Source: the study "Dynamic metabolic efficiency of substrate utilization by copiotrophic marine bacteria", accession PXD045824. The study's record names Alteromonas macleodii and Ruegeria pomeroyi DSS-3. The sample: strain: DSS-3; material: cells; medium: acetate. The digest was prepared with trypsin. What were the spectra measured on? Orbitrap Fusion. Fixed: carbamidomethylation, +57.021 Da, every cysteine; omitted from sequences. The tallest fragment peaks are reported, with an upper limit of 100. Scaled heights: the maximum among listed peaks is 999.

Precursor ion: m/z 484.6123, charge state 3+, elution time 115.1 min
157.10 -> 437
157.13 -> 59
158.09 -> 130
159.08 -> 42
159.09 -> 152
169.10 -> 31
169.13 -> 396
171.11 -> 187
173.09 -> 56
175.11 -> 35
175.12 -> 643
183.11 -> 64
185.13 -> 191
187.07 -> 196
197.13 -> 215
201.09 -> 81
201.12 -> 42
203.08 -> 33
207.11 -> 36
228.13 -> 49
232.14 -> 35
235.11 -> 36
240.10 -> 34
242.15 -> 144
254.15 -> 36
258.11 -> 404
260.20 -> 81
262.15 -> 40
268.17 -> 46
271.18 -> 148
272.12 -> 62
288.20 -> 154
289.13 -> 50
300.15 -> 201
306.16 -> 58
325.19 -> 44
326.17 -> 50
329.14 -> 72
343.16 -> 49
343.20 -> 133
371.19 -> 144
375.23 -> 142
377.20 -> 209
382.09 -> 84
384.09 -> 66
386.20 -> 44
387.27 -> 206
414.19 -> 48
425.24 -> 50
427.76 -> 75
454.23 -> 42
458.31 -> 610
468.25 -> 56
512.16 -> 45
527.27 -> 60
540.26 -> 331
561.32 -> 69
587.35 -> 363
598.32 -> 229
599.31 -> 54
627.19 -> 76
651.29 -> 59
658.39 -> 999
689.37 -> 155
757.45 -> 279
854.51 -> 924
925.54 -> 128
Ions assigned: y1 +R (175.12), y2 +I (288.20), y3 +V (387.27), y4 +A (458.31), y5 +E (587.35), y6 +A (658.39), y7 +V (757.45), y8 +P (854.51), y8^2 (427.76), y9 +A (925.54), b2 +GV (157.10), b3 +A (228.13), b4 +D (343.16), b5 +A (414.19), b7 +LA (598.32), y1-NH3 (158.09), y2-NH3 (271.18), a5 (386.20), internal AL-CO (157.13), internal AD-CO (159.08), internal AP (169.10), internal PV-CO (169.13), internal VA (171.11), internal AE-CO (173.09), internal AL (185.13), internal AD (187.07), internal PV (197.13), internal AE (201.09), internal ADA (258.11), internal APV (268.17), internal AEA (272.12), internal DAL (300.15), internal ADAL (371.19), internal PVAEA (468.25)
Proposed sequence: GVADALAPVAEAVIR, 99%
Elemental formula: C64H110N18O20
Precursor error: +0.5 ppm
Matched intensity: 75%
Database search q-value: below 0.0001
From protein: ATPase, AFG1 family (SPO3819, Q5LLV2)
Protein positions: 106-120
Organism: Ruegeria pomeroyi
Observed mass: 1450.815 Da